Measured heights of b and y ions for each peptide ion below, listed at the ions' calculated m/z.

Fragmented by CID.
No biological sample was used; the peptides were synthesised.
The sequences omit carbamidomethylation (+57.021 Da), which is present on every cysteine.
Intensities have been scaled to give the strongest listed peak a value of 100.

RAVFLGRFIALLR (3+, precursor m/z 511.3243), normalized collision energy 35
175.119 / 18 = y1, 201.147 / 1 = y3++
228.146 / 1 = b2, 288.203 / 3 = y2
322.698 / 1 = b6++, 327.214 / 3 = b3
366.742 / 2 = y6++, 400.748 / 35 = b7++
401.287 / 20 = y3, 444.793 / 5 = y7++
472.324 / 36 = y4, 473.303 / 16 = y8++
474.282 / 20 = b4, 529.845 / 5 = y9++
530.824 / 6 = b9++, 566.343 / 24 = b10++
585.408 / 20 = y5, 587.366 / 13 = b5
603.380 / 13 = y10++, 622.885 / 58 = b11++
644.388 / 11 = b6, 652.914 / 30 = y11++
679.427 / 100 = b12++, 688.432 / 68 = y12++
732.477 / 36 = y6

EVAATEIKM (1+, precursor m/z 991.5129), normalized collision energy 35
278.153 / 2 = y2, 300.155 / 2 = b3
371.193 / 11 = b4, 391.237 / 23 = y3
472.240 / 16 = b5, 520.280 / 18 = y4
601.283 / 100 = b6, 621.328 / 33 = y5
692.365 / 26 = y6, 714.367 / 84 = b7
763.402 / 42 = y7, 842.462 / 25 = b8
862.470 / 23 = y8

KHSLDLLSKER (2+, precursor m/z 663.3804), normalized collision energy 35
266.161 / 4 = b2, 432.257 / 2 = y3
447.756 / 2 = b8++, 466.277 / 1 = b4
519.289 / 5 = y4, 530.803 / 2 = y9++
576.325 / 2 = b10++, 581.304 / 7 = b5
599.333 / 100 = y10++, 632.373 / 9 = y5
694.388 / 2 = b6, 745.457 / 11 = y6
807.472 / 2 = b7, 860.484 / 5 = y7
894.504 / 2 = b8, 973.568 / 7 = y8
1022.599 / 2 = b9, 1060.600 / 21 = y9
1151.642 / 6 = b10, 1197.659 / 3 = y10

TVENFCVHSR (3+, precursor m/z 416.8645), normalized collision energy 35
201.123 / 9 = b2, 330.166 / 1 = b3
403.192 / 2 = y6++, 460.214 / 4 = y7++
524.735 / 100 = y8++, 574.269 / 3 = y9++